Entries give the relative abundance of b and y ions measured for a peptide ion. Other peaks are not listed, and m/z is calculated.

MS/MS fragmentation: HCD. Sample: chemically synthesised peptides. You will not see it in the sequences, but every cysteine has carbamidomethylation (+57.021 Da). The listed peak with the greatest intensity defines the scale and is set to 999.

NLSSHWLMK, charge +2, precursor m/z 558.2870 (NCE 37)
1. mz 147.113 abund 999 = y(1)
2. mz 228.134 abund 502 = b(2)
3. mz 278.153 abund 610 = y(2)
4. mz 357.691 abund 102 = y(5) 2+
5. mz 391.237 abund 218 = y(3)
6. mz 401.207 abund 80 = y(6) 2+
7. mz 444.723 abund 127 = y(7) 2+
8. mz 501.265 abund 97 = y(8) 2+
9. mz 539.257 abund 129 = b(5)
10. mz 577.317 abund 576 = y(4)
11. mz 714.376 abund 266 = y(5)
12. mz 725.337 abund 145 = b(6)
13. mz 801.408 abund 267 = y(6)
14. mz 838.421 abund 149 = b(7)
15. mz 888.440 abund 922 = y(7)
16. mz 1001.524 abund 72 = y(8)

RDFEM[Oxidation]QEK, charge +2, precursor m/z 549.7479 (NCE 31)
1. mz 147.113 abund 999 = y(1)
2. mz 272.135 abund 160 = b(2)
3. mz 276.155 abund 166 = y(2)
4. mz 548.246 abund 188 = b(4)
5. mz 551.249 abund 123 = y(4)
6. mz 695.282 abund 151 = b(5)
7. mz 827.360 abund 101 = y(6)
8. mz 952.383 abund 171 = b(7)

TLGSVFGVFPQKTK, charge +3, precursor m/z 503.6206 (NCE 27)
1. mz 147.113 abund 16 = y(1)
2. mz 215.139 abund 166 = b(2)
3. mz 248.160 abund 22 = y(2)
4. mz 272.160 abund 11 = b(3)
5. mz 301.187 abund 37 = y(5) 2+
6. mz 359.193 abund 5 = b(4)
7. mz 374.721 abund 25 = y(6) 2+
8. mz 376.255 abund 17 = y(3)
9. mz 424.255 abund 6 = y(7) 2+
10. mz 452.766 abund 31 = y(8) 2+
11. mz 458.261 abund 7 = b(5)
12. mz 504.314 abund 15 = y(4)
13. mz 526.300 abund 160 = y(9) 2+
14. mz 575.835 abund 57 = y(10) 2+
15. mz 601.367 abund 222 = y(5)
16. mz 605.329 abund 2 = b(6)
17. mz 619.351 abund 55 = y(11) 2+
18. mz 647.861 abund 999 = y(12) 2+
19. mz 662.351 abund 18 = b(7)
20. mz 704.403 abund 90 = y(13) 2+
21. mz 748.435 abund 153 = y(6)
22. mz 761.419 abund 7 = b(8)
23. mz 847.504 abund 37 = y(7)
24. mz 904.525 abund 154 = y(8)
25. mz 1051.594 abund 84 = y(9)

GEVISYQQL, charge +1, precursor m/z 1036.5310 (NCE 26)
1. mz 187.071 abund 150 = b(2)
2. mz 260.160 abund 827 = y(2)
3. mz 286.140 abund 891 = b(3)
4. mz 388.219 abund 999 = y(3)
5. mz 399.224 abund 624 = b(4)
6. mz 486.256 abund 541 = b(5)
7. mz 551.282 abund 453 = y(4)
8. mz 638.314 abund 498 = y(5)
9. mz 649.319 abund 521 = b(6)
10. mz 751.398 abund 339 = y(6)
11. mz 777.378 abund 650 = b(7)
12. mz 905.436 abund 628 = b(8)

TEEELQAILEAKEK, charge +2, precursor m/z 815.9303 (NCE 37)
1. mz 147.113 abund 115 = y(1)
2. mz 231.098 abund 999 = b(2)
3. mz 276.155 abund 122 = y(2)
4. mz 360.140 abund 353 = b(3)
5. mz 404.250 abund 207 = y(3)
6. mz 475.287 abund 432 = y(4)
7. mz 489.183 abund 254 = b(4)
8. mz 602.267 abund 41 = b(5)
9. mz 604.330 abund 230 = y(5)
10. mz 717.414 abund 315 = y(6)
11. mz 801.362 abund 44 = b(7)
12. mz 830.498 abund 191 = y(7)
13. mz 901.535 abund 364 = y(8)
14. mz 1029.594 abund 166 = y(9)
15. mz 1142.678 abund 141 = y(10)
16. mz 1271.721 abund 47 = y(11)
17. mz 1400.763 abund 82 = y(12)

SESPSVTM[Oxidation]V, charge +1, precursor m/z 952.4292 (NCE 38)
1. mz 217.082 abund 801 = b(2)
2. mz 265.122 abund 987 = y(2)
3. mz 304.114 abund 719 = b(3)
4. mz 366.169 abund 999 = y(3)
5. mz 401.167 abund 93 = b(4)
6. mz 465.238 abund 83 = y(4)
7. mz 488.199 abund 129 = b(5)
8. mz 587.267 abund 89 = b(6)
9. mz 649.323 abund 250 = y(6)

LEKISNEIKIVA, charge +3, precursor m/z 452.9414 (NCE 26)
1. mz 189.123 abund 338 = y(2)
2. mz 243.134 abund 377 = b(2)
3. mz 272.197 abund 19 = y(5) 2+
4. mz 286.176 abund 13 = b(5) 2+
5. mz 302.207 abund 54 = y(3)
6. mz 343.198 abund 38 = b(6) 2+
7. mz 371.229 abund 193 = b(3)
8. mz 407.719 abund 189 = b(7) 2+
9. mz 430.302 abund 428 = y(4)
10. mz 484.313 abund 246 = b(4)
11. mz 528.308 abund 353 = b(9) 2+
12. mz 543.386 abund 443 = y(5)
13. mz 557.845 abund 693 = y(10) 2+
14. mz 571.345 abund 197 = b(5)
15. mz 584.850 abund 632 = b(10) 2+
16. mz 622.366 abund 999 = y(11) 2+
17. mz 634.385 abund 220 = b(11) 2+
18. mz 672.429 abund 144 = y(6)
19. mz 685.388 abund 308 = b(6)
20. mz 786.472 abund 52 = y(7)
21. mz 814.430 abund 317 = b(7)
22. mz 873.504 abund 101 = y(8)
23. mz 927.515 abund 311 = b(8)
24. mz 986.588 abund 78 = y(9)
25. mz 1055.609 abund 168 = b(9)
26. mz 1168.694 abund 10 = b(10)

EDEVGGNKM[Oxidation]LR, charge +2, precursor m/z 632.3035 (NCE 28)
1. mz 175.119 abund 160 = y(1)
2. mz 245.077 abund 166 = b(2)
3. mz 374.119 abund 490 = b(3)
4. mz 396.213 abund 259 = y(7) 2+
5. mz 445.747 abund 346 = y(8) 2+
6. mz 510.269 abund 423 = y(9) 2+
7. mz 567.782 abund 231 = y(10) 2+
8. mz 791.419 abund 999 = y(7)
9. mz 890.488 abund 277 = y(8)

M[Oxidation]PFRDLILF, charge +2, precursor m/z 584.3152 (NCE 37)
1. mz 166.086 abund 499 = y(1)
2. mz 245.095 abund 19 = b(2)
3. mz 279.170 abund 342 = y(2)
4. mz 332.150 abund 336 = b(5) 2+
5. mz 388.692 abund 288 = b(6) 2+
6. mz 392.164 abund 13 = b(3)
7. mz 445.234 abund 23 = b(7) 2+
8. mz 548.265 abund 23 = b(4)
9. mz 663.292 abund 363 = b(5)
10. mz 776.376 abund 999 = b(6)
11. mz 889.460 abund 923 = b(7)
12. mz 923.535 abund 49 = y(7)
13. mz 1002.544 abund 115 = b(8)
14. mz 1020.588 abund 84 = y(8)

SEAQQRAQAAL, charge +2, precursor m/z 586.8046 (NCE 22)
1. mz 132.102 abund 79 = y(1)
2. mz 203.139 abund 228 = y(2)
3. mz 217.082 abund 190 = b(2)
4. mz 274.176 abund 152 = y(3)
5. mz 288.119 abund 81 = b(3)
6. mz 350.672 abund 1 = b(6) 2+
7. mz 386.191 abund 10 = b(7) 2+
8. mz 402.235 abund 54 = y(4)
9. mz 416.178 abund 58 = b(4)
10. mz 443.249 abund 35 = y(8) 2+
11. mz 450.220 abund 164 = b(8) 2+
12. mz 473.272 abund 29 = y(5)
13. mz 478.767 abund 170 = y(9) 2+
14. mz 485.739 abund 818 = b(9) 2+
15. mz 521.257 abund 999 = b(10) 2+
16. mz 543.289 abund 9 = y(10) 2+
17. mz 544.236 abund 35 = b(5)
18. mz 629.373 abund 70 = y(6)
19. mz 700.337 abund 51 = b(6)
20. mz 757.432 abund 84 = y(7)
21. mz 771.374 abund 69 = b(7)
22. mz 885.490 abund 50 = y(8)
23. mz 899.433 abund 169 = b(8)
24. mz 956.527 abund 86 = y(9)
25. mz 970.470 abund 136 = b(9)
26. mz 1041.507 abund 49 = b(10)